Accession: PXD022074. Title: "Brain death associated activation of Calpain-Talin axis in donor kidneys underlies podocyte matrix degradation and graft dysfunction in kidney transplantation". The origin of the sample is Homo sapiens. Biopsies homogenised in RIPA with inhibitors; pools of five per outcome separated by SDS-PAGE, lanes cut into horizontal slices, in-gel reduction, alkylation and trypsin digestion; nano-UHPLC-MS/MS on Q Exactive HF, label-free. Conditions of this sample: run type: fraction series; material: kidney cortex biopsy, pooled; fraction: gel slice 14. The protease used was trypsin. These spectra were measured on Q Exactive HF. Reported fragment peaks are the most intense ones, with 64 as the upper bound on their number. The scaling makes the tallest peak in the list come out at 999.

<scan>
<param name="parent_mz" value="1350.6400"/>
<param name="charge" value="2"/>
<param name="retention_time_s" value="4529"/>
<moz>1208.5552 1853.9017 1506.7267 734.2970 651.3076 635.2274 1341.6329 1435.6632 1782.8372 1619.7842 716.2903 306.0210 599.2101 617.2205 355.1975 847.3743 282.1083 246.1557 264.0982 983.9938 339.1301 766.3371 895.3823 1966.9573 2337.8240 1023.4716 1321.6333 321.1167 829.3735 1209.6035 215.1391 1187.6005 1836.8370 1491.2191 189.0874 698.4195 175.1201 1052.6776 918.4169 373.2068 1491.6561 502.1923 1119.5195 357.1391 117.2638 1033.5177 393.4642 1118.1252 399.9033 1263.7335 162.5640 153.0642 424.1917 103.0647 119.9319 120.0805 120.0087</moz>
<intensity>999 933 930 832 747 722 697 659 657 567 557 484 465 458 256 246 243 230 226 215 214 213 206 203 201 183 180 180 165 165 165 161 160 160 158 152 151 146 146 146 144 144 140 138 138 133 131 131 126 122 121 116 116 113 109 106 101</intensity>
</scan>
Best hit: [Acetyl]-EQGYDVIAYLANIGQKEDFEEAR (confidence 0.65) or something else (confidence 0.35)
Neutral mass: 2699.265 Da
Assignments: {"y1": 175.1201, "y2": 246.1557, "y5": 651.3076, "y6": 766.3371, "y7": 895.3823, "y8": 1023.4716, "y10": 1208.5552, "y11": 1321.6333, "y12": 1435.6632, "y13": 1506.7267, "y14": 1619.7842, "y15": 1782.8372, "y16": 1853.9017, "y17": 1966.9573, "y17(2+)": 983.9938, "y18(2+)": 1033.5177, "b3": 357.1391, "b5": 635.2274, "b6": 734.2970, "b7": 847.3743, "b8": 918.4169, "b2-H2O": 282.1083, "b3-H2O": 339.1301, "b4-H2O": 502.1923, "b5-H2O": 617.2205, "b6-H2O": 716.2903, "b7-H2O": 829.3735, "prec-H2O(2+)": 1341.6329, "imm. F": 120.0805}